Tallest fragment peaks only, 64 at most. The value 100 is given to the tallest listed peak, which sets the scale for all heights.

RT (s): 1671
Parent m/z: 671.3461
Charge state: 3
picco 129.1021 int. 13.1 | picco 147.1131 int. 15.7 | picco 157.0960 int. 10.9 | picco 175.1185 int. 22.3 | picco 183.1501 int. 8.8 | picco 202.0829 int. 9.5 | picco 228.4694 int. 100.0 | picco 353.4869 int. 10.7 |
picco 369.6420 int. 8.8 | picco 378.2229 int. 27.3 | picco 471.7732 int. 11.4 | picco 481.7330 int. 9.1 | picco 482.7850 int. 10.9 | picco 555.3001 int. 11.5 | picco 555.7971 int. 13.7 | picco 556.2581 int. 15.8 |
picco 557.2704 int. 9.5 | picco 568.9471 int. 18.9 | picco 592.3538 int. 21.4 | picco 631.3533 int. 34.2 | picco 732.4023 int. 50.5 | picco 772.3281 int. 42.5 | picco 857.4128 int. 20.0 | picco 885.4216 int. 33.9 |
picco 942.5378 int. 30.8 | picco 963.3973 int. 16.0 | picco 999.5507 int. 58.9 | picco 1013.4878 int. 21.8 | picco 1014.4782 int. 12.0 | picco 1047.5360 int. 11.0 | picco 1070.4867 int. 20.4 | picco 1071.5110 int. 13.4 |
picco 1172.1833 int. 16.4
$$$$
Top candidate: NSDRNQGLQGPLTAEQKR
Match probability: 90%
Could also be: none
Modified residues: none; Chemical formula: C81H138N30O30; Error: -1.5 ppm; Matched intensity: 49%; Bonds covered: 8 of 17; Neutral mass: 2011.016 Da; Order not shown by the fragments: N1-S2, D3-G7, P11-L12, A14-K17
Peak annotations:
175.1185: y1
202.0829: b2
471.7732: y8++
555.3001: y10-H2O++
555.7971: y10-NH3++
631.3533: y5
732.4023: y6
772.3281: b7
885.4216: b8
942.5378: y8
999.5507: y9
1013.4878: b9
1070.4867: b10

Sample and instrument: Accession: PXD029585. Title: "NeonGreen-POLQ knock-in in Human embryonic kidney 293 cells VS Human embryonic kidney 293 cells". This one is from Homo sapiens. Sample details: strain: HEK-293T; material: nuclear extract; extract: mNeonGreen-Trap immunoprecipitation. enzyme=trypsin. MS/MS on Orbitrap Exploris 480, fragmentation by HCD.